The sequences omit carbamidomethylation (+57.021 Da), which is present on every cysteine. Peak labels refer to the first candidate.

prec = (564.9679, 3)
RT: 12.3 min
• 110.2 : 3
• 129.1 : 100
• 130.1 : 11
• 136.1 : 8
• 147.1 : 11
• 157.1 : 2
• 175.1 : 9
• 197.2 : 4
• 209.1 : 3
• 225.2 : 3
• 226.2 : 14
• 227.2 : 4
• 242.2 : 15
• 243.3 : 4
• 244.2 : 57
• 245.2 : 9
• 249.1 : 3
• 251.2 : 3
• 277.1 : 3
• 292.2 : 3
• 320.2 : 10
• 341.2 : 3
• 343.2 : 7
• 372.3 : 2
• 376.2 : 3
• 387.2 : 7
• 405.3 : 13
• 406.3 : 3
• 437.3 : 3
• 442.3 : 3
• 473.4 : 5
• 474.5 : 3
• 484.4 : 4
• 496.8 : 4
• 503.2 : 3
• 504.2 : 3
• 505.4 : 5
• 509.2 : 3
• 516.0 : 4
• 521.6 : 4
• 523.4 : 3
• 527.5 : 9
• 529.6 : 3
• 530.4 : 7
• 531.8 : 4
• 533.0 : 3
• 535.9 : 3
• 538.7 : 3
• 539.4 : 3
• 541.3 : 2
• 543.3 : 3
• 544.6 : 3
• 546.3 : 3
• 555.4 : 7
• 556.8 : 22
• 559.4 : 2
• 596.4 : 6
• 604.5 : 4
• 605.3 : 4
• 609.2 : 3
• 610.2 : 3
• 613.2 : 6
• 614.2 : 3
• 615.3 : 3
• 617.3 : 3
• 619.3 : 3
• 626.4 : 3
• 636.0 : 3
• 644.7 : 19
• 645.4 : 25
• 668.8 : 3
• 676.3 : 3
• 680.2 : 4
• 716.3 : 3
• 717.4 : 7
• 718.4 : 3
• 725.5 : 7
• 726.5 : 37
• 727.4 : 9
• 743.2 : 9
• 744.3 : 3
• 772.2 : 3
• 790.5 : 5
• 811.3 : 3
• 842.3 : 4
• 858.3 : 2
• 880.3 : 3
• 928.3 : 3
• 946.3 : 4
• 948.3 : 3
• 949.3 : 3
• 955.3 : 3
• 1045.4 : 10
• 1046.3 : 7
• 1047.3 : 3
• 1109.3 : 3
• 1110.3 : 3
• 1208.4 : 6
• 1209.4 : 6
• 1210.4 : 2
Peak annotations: y1 147.1 | y2 244.2 | y3 343.2 | y4 442.3 | y5 543.3 | y10²⁺ 596.4 | y11²⁺ 644.7 | y12²⁺ 726.5 | y13²⁺ 790.5 | y13³⁺ 527.5 | b2 242.2 | b3 405.3 | b5 617.3 | y1-H2O 129.1 | y2-H2O 226.2 | b2-NH3 225.2 | imm(Y) 136.1
Putative IDs:
1. IKYPDQHMHTVVPK, 99%
Modifications: none; Chemical formula: C77H121N21O20S; Theoretical neutral mass: 1691.8817 Da; Intensity explained: 45%; Organism: Drosophila melanogaster; Measured neutral mass: 1691.882 Da

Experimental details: Species listed for the study: Drosophila melanogaster and Homo sapiens. Experimental condition: strain: S2. Digestion: trypsin. The mass spectrometer was Orbitrap Fusion. The fragment scans are low resolution (about ±0.5 m/z).